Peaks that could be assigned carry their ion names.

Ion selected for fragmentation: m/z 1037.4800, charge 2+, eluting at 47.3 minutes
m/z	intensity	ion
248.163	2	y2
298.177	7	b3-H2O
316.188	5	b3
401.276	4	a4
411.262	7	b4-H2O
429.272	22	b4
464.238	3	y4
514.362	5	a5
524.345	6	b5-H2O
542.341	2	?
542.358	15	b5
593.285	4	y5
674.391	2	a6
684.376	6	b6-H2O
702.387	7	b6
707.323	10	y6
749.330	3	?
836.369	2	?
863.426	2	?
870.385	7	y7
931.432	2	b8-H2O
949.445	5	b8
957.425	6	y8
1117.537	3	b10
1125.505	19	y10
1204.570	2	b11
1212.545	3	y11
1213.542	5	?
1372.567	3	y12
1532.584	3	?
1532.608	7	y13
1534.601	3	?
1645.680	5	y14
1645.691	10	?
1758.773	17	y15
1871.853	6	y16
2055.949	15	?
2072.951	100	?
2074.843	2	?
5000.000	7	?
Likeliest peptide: TTIIIC[Carbamidomethyl]C[Carbamidomethyl]SPASYNESETK (0.65) / TTIILC[Carbamidomethyl]C[Carbamidomethyl]SPASYNESETK (0.35)
Measured neutral mass: 2072.945 Da

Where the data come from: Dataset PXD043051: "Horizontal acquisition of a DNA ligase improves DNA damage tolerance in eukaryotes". The sample derives from Adineta vaga. Experimental condition: material: whole animal soluble protein extract. Digestion was done with trypsin. Spectra were acquired on timsTOF Pro.